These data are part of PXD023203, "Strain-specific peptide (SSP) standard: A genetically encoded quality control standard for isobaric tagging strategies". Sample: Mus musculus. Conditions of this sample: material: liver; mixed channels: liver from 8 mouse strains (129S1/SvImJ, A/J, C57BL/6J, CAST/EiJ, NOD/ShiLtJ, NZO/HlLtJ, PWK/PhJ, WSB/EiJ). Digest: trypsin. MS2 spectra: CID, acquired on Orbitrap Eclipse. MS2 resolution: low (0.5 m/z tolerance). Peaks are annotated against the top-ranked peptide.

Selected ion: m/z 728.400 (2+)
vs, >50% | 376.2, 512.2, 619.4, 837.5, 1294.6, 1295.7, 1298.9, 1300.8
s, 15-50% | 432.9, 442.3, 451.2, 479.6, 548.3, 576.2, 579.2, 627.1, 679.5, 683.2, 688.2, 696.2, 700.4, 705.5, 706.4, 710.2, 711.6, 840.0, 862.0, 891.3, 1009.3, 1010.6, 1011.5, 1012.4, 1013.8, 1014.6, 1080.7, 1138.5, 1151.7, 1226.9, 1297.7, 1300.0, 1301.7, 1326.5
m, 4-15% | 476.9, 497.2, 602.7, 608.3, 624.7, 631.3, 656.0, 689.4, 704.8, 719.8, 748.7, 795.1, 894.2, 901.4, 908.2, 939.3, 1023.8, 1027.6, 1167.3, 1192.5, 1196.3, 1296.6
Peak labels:
837.5	y5
619.4	b4
376.2	b1
1080.7	y8
451.2	y1
1009.3	y7
579.2	y3
476.9	y6²⁺
Match: [TMTpro]-AAGDET[Formyl]GAK[TMTpro]
Confidence: strong
Runners-up: none found
Modified residues: a TMTpro tag on the N-terminus, formylation on T6 and a TMTpro tag on K9
Formula: C49[13C]14H104N12[15N]4O22
Monoisotopic mass: 1454.7862 Da
Intensity explained: 19%
Bonds covered: 6 of 8
Measured neutral mass: 1454.785 Da
Order not fixed by the main ion series: E5-T6, G7-A8